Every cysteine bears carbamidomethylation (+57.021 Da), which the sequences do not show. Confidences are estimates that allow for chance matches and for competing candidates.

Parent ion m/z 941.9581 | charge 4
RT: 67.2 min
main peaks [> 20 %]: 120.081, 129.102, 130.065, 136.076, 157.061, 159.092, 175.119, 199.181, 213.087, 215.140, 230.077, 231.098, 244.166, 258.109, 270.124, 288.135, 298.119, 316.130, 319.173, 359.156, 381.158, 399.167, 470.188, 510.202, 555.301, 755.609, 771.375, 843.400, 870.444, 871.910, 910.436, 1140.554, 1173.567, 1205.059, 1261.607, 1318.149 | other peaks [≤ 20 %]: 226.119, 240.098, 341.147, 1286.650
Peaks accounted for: y1 +R (175.119) | y3 +GS (319.173) | y5 +HV (555.301) | y7 +SE (771.375) | y8 +V (870.444) | y15²⁺ (910.436) | y20²⁺ (1205.059) | y21²⁺ +L (1261.607) | y22²⁺ +L (1318.149) | b2 +EW (316.130) | b2-H2O (298.119) | b3-H2O (399.167) | a2 (288.135) | int. TE-H2O (213.087) | int. TL (215.140) | int. TE (231.098) | int. EQ-H2O (240.098) | int. EQ (258.109) | int. TEQ-H2O (341.147) | int. TEQ (359.156) | imm(Y) (136.076) | imm(W) (159.092)
Ranking:
1) EWTEQETLLLLEALEM[+15.9949]YKDDWNKVSEHVGSR (0.90)
PTMs: oxidation on M16; Calculated mass: 3763.8040 Da; Error: -0.2 ppm; Matched intensity: 60%; Bond coverage: 10 of 30

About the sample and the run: The sample: material: SDS-PAGE gel band of immunoprecipitate; treatment: immunoprecipitation with monoclonal antibody; extract: antibody pull-down, in-gel digest. Digestion enzyme: trypsin. Fragmentation used: HCD.